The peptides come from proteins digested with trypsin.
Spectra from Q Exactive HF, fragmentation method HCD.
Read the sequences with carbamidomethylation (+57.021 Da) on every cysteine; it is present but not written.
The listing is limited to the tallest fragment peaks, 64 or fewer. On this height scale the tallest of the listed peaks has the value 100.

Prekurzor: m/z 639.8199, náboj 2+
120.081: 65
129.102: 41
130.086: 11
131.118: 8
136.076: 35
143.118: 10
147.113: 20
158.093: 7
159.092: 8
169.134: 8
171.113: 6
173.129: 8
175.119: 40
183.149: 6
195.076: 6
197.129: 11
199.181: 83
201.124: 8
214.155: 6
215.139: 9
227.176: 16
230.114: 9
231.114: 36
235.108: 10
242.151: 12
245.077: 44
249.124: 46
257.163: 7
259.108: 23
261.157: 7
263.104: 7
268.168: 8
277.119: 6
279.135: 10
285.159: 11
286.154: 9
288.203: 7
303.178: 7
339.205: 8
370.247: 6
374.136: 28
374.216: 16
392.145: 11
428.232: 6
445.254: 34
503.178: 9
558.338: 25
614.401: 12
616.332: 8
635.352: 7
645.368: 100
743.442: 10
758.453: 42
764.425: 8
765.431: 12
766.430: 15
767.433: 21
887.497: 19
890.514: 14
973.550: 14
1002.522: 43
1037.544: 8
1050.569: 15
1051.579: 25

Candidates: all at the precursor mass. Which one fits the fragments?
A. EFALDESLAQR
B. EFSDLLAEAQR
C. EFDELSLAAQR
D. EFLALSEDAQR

Answer: C, EFDELSLAAQR. For the b and y ions, the match counts are 5 for A, 5 for B, 11 for C and 5 for D.

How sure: firm
Peaks accounted for:
120.08	F immonium
158.09	y(1)-NH3
173.13	int(LS-CO)
175.12	y(1)
201.12	int(LS)
235.11	int(FD-CO)
245.08	int(DE)
249.12	a(2)
259.11	b(2)-H2O
263.10	int(FD)
277.12	b(2)
286.15	y(2)-NH3
303.18	y(2)
374.14	b(3)-H2O
374.22	y(3)
392.15	b(3)
445.25	y(4)
503.18	b(4)-H2O
558.34	y(5)
645.37	y(6)
758.45	y(7)
887.50	y(8)
1002.52	y(9)
Another precursor seems to contribute: IQM[Oxidation]FEGVVIAR, charge 2, m/z 639.85; its peaks: b(2) 242.15, y(6) 614.40, y(7) 743.44, y(8) 890.51, y(9) 1037.54